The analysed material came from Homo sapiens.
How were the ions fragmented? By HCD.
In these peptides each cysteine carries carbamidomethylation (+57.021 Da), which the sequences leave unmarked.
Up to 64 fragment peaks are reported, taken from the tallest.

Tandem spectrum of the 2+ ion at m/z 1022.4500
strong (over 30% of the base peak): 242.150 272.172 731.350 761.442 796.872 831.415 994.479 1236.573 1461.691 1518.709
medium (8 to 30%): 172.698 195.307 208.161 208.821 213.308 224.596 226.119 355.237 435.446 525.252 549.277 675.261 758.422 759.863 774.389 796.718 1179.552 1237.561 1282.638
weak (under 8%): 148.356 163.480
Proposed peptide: SMGSYGPQGGQYGPQGGYPR, probability 90%
Chemical formula: C88H126N26O29S | Share of listed intensity explained: 56% | From protein: AT-rich interactive domain-containing protein 1A (ARID1A, O14497) | Species: Homo sapiens | Neutral mass: 2042.885 Da | Residues the ladder does not order: S1-Y5, P7-Q8, G10-Q11, P14-Q15, G16-Y18, P19-R20
Peaks accounted for:
272.172	y2
549.277	y5
774.389	y7
831.415	y8
994.479	y9
1179.552	y11
1236.573	y12
1461.691	y14
731.350	y14++
1518.709	y15
759.863	y15++
226.119	int PQ